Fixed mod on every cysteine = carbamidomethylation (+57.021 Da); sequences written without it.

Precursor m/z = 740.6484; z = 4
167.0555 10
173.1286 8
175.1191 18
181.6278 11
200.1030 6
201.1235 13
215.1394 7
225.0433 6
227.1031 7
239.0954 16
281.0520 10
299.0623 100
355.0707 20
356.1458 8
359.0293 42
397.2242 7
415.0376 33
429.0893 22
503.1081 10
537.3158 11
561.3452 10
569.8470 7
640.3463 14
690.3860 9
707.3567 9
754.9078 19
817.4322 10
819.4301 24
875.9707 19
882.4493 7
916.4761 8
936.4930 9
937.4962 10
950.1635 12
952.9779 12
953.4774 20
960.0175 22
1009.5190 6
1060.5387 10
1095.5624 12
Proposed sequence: TVLLVQEEEPALEEEEPLLLQRPER
Match confidence: 0.90
Mods: none; Molecular formula: C130H215N33O45; Explained intensity: 27%; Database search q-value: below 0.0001; Neutral mass: 2958.564 Da; Order taken from the database: T1-V2, L3-E9, P10-A11, P17-E24
What each peak is:
167.0555 10 none
173.1286 8 a2
175.1191 18 y1
181.6278 11 none
200.1030 6 none
201.1235 13 b2
215.1394 7 none
225.0433 6 none
227.1031 7 none
239.0954 16 none
281.0520 10 none
299.0623 100 none
355.0707 20 none
356.1458 8 internal EEP
359.0293 42 none
397.2242 7 none
415.0376 33 none
429.0893 22 none
503.1081 10 none
537.3158 11 none
561.3452 10 y9 2+
569.8470 7 none
640.3463 14 y16 3+
690.3860 9 y11 2+
707.3567 9 none
754.9078 19 y12 2+
817.4322 10 none
819.4301 24 y13 2+
875.9707 19 y14 2+
882.4493 7 none
916.4761 8 none
936.4930 9 none
937.4962 10 none
950.1635 12 none
952.9779 12 none
953.4774 20 none
960.0175 22 y16 2+
1009.5190 6 none
1060.5387 10 none
1095.5624 12 none

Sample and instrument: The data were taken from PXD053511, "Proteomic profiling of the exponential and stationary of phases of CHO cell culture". Origin (species): Cricetulus griseus. Experimental condition: strain: CHO-K1GS (non-antibody producing); material: cell pellet; medium: CD FortiCHO with 4 mM L-glutamine; treatment: cycloheximide before harvest; dose: 100 µg/ml for 5 min; time: 96 h (exponential phase). The digest was prepared with trypsin. Peptides were fragmented with HCD and the spectra were recorded on Orbitrap Eclipse.